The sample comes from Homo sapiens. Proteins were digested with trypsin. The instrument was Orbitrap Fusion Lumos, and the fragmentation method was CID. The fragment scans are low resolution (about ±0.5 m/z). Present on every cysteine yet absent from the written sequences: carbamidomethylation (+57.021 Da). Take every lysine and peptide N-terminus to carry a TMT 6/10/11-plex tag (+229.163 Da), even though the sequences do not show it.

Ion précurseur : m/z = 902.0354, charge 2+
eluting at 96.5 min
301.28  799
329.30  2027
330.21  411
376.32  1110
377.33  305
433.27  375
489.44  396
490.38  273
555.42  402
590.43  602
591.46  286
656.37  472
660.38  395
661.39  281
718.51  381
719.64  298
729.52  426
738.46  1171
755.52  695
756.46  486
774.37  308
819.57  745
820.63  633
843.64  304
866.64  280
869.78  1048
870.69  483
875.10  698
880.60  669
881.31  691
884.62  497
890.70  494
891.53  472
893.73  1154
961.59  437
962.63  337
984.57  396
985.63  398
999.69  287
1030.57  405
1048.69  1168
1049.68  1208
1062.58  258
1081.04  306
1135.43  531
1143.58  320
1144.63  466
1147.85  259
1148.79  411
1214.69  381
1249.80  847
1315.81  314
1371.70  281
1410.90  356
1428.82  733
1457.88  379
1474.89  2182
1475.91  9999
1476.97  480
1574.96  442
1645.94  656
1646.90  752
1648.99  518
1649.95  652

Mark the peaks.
{"301.28": "a1", "329.30": "b1", "376.32": "y1", "377.33": "y1 iso1", "489.44": "y2", "555.42": "b3", "590.43": "y3", "591.46": "y3 iso1", "656.37": "b4", "718.51": "y4", "755.52": "b5", "819.57": "y5", "890.70": "y6", "961.59": "y7", "962.63": "y7 iso1", "984.57": "b8", "1030.57": "y8-H2O", "1048.69": "y8", "1147.85": "y9", "1410.90": "b12-NH3", "1457.88": "y12-NH3", "1474.89": "y12"}

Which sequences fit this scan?
VPETVSAATQTIK (99%)